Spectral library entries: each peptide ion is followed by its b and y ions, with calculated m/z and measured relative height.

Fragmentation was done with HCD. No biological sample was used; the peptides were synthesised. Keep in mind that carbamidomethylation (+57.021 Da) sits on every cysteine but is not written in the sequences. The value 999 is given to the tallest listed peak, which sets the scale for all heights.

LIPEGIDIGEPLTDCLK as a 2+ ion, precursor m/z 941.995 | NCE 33
147.113	481	y1
227.175	134	b2
260.197	116	y2
420.228	164	y3
535.254	122	y4
636.302	155	y5
828.911	312	y15++
846.439	809	y7
975.482	195	y8
1032.503	999	y9
1037.551	140	b10
1145.587	248	y10
1260.614	433	y11
1373.698	121	y12
1430.720	214	y13
1656.815	125	y15

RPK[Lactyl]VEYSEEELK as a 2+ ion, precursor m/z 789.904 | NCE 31
147.113	999	y1
254.161	96	b2
260.197	893	y2
389.239	140	y3
423.229	28	b6++
454.277	22	b3
466.745	55	b7++
518.282	182	y4
531.267	75	b8++
553.346	79	b4
595.788	200	b9++
647.325	49	y5
660.309	148	b10++
663.327	5	y10++
682.388	203	b5
711.854	20	y11++
716.851	20	b11++
734.357	61	y6
845.452	214	b6
897.420	37	y7
932.484	164	b7
1026.463	15	y8
1061.526	392	b8
1125.531	12	y9
1190.569	387	b9
1319.611	971	b10
1325.647	4	y10
1422.700	46	y11
1432.695	331	b11

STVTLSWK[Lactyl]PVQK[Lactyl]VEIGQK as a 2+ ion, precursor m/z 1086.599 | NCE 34
147.113	346	y1
189.087	315	b2
275.171	118	y2
288.155	205	b3
332.193	682	y3
389.203	477	b4
445.277	471	y4
502.287	88	b5
574.320	573	y5
673.388	367	y6
873.504	225	y7
1001.563	133	y8
1197.684	999	y10
1397.800	195	y11

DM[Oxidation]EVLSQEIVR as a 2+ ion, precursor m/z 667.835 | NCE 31
175.119	285	y1
263.070	708	b2
274.187	116	y2
387.271	114	y3
392.112	863	b3
491.181	268	b4
516.314	115	y4
644.373	201	y5
691.297	17	b6
731.405	867	y6
844.489	999	y7
943.557	342	y8
948.398	6	b8
1072.600	602	y9

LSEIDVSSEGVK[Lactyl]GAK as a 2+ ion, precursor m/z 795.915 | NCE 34
147.113	70	y1
201.123	168	b2
218.150	29	y2
275.171	184	y3
330.166	307	b3
443.250	43	b4
475.287	330	y4
558.277	93	b5
574.356	53	y5
631.377	236	y6
657.345	20	b6
760.420	111	y7
847.452	314	y8
934.484	999	y9
1033.552	324	y10
1148.579	752	y11
1261.663	225	y12
1373.679	18	b13
1390.706	69	y13
1477.738	45	y14

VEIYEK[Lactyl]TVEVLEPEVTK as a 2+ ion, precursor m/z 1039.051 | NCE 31
147.113	157	y1
229.118	528	b2
248.160	198	y2
342.202	572	b3
347.229	129	y3
476.271	7	y4
505.266	76	b4
573.324	999	y5
634.308	116	b5
702.367	522	y6
722.401	17	y12++
815.451	333	y7
834.424	156	b6
868.454	39	y14++
914.519	218	y8
935.472	57	b7
1034.540	50	b8
1043.562	437	y9
1142.630	172	y10
1163.583	92	b9
1243.678	501	y11
1443.794	150	y12
1572.837	265	y13
1735.900	25	y14
1848.984	19	y15

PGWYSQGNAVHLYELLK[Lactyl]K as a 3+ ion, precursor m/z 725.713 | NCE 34
147.113	667	y1
155.081	558	b2
341.161	575	b3
347.229	999	y2
460.313	346	y3
504.224	223	b4
558.327	195	y8++
573.397	124	y4
599.275	283	b11++
702.440	173	y5
719.315	138	b6
801.870	225	b14++
836.457	352	y14++
865.503	560	y6
890.379	144	b8
917.989	190	y15++
961.416	156	b9
978.587	329	y7
1039.539	268	y17++
1060.485	255	b10
1115.646	632	y8
1214.714	172	y9
1456.816	218	y12

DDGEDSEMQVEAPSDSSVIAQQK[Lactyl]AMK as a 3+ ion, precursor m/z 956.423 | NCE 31
147.113	575	y1
231.061	53	b2
278.153	225	y2
288.083	22	b3
339.186	24	y5++
349.190	117	y3
417.125	92	b4
438.734	100	y7++
495.276	131	y8++
532.152	120	b5
549.307	241	y4
619.184	49	b6
677.365	155	y5
748.227	156	b7
781.398	73	y14++
805.424	585	y6
876.461	999	y7
879.267	229	b8
881.438	60	y16++
989.545	783	y8
1007.326	103	b9
1088.613	162	y9
1106.394	129	b10
1175.645	115	y10
1235.437	42	b11
1306.474	107	b12
1377.704	7	y12
1464.736	73	y13
1561.789	141	y14
1692.618	13	b16

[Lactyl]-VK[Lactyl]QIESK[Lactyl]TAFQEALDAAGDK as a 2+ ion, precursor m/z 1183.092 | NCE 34
147.113	162	y1
172.097	54	b1
262.140	54	y2
319.161	202	y3
372.213	999	b2
390.198	189	y4
461.235	265	y5
500.271	292	b3
576.262	231	y6
613.356	250	b4
689.346	137	y7
742.398	79	b5
760.384	147	y8
889.426	108	y9
1017.485	50	y10
1164.553	65	y11
1235.590	85	y12
1336.638	95	y13
1623.786	28	y15

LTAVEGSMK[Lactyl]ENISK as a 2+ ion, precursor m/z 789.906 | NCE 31
147.113	276	y1
215.139	419	b2
234.145	460	y2
286.176	691	b3
347.229	107	y3
385.245	272	b4
461.239	8	y7++
461.272	237	y4
495.252	5	b9++
514.287	114	b5
533.266	39	y9++
590.314	296	y5
597.787	55	y10++
647.321	29	y11++
658.341	57	b7
789.381	7	b8
921.471	138	y7
1008.503	199	y8
1065.525	894	y9
1194.567	999	y10
1232.583	8	b11
1293.635	304	y11
1345.667	48	b12
1364.673	181	y12
1432.699	4	b13

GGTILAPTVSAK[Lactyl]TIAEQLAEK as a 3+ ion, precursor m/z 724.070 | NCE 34
115.050	13	b2
147.113	238	y1
216.098	310	b3
276.155	173	y2
329.182	356	b4
347.193	313	y3
359.193	127	y6++
442.266	118	b5
460.277	251	y4
513.303	106	b6
588.335	238	y5
601.835	43	y10++
717.378	369	y6
788.415	999	y7
829.454	140	y15++
864.973	38	y16++
901.499	505	y8
1002.547	889	y9
1012.549	21	b20++
1202.663	317	y10
1269.705	18	b13
1273.700	200	y11
1360.732	439	y12
1459.800	106	y13
1560.848	51	y14

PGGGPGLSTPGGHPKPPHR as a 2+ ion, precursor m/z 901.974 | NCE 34
155.081	236	b2
175.119	999	y1
212.103	218	b3
269.124	120	b4
366.177	135	b5
506.283	708	y4
536.283	95	b7
540.297	92	y10++
731.431	588	y6
767.916	108	y15++
1079.586	550	y10
1267.665	250	y12

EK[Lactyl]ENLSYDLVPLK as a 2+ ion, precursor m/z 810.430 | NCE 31
147.113	262	y1
260.197	67	y2
330.166	161	b2
357.250	999	y3
387.187	16	b6++
456.318	92	y4
459.209	56	b3
569.402	59	y5
573.251	33	b4
684.429	41	y6
686.336	43	b5
773.368	15	b6
847.492	70	y7
934.524	177	y8
1047.609	43	y9
1051.458	9	b8
1161.651	85	y10
1164.542	8	b9
1263.610	5	b10
1290.694	63	y11
1473.747	1	b12